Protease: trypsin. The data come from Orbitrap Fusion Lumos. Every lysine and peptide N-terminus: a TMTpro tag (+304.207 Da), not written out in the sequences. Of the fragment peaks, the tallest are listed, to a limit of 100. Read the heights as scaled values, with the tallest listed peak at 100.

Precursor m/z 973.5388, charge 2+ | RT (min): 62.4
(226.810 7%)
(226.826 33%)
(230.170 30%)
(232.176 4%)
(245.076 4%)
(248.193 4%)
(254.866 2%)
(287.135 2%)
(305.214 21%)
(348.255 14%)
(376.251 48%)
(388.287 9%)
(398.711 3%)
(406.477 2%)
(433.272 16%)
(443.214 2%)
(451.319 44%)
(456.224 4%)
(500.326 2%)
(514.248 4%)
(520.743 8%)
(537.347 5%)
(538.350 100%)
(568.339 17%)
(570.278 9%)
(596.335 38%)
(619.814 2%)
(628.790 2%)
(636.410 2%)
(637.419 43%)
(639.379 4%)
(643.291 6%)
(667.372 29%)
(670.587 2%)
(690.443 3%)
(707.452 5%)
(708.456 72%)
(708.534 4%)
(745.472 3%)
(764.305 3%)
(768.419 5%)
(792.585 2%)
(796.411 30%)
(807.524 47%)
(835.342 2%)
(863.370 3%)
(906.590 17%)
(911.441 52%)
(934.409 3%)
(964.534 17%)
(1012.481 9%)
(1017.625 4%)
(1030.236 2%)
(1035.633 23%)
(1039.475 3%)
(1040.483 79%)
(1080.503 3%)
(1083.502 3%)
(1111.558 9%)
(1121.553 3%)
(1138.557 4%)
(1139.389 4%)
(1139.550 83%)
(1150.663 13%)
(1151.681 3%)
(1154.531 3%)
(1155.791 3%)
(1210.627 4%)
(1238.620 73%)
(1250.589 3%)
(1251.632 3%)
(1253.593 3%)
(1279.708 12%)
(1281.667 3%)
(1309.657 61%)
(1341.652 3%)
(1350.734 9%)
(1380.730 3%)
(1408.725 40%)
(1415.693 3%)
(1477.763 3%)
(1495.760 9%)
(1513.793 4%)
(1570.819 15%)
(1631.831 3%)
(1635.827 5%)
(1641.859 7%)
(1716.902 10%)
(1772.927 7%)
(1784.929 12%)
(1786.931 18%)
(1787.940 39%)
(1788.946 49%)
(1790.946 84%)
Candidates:
- AGYAEDEVVAVSK [near certain, 99%]
PTMs: only the fixed ones
Elemental formula: C74[13C]14H142N16[15N]4O28
Calculated mass: 1945.0654 Da
Mass error: -1.2 ppm
Order not fixed by the main ion series: none
Fragment matches:
* 538.350 = y2
* 1139.550 = b8
* 1040.483 = b7
* 1238.620 = b9
* 708.456 = y4
* 1309.657 = b10
* 911.441 = b6
* 376.251 = b1
* 807.524 = y5
* 451.319 = y1
* 637.419 = y3
* 1408.725 = b11
* 596.335 = b3
* 796.411 = b5
* 667.372 = b4
* 1035.633 = y7
* 305.214 = tag ion
* 906.590 = y6
* 964.534 = precursor-H2O^2
* 568.339 = a3
* 433.272 = b2
* 1570.819 = y12
* 348.255 = a1
* 1150.663 = y8
* 1279.708 = y9
* 1350.734 = y10
* 1495.760 = b12
* 1111.558 = a8
* 768.419 = a5
* 1513.793 = y11
* 639.379 = a4
* 1017.625 = y7-H2O
* 245.076 = int(ED)
* 1210.627 = a9
* 690.443 = y4-H2O
* 1281.667 = a10
* 1380.730 = a11
* 443.214 = int(DEVV)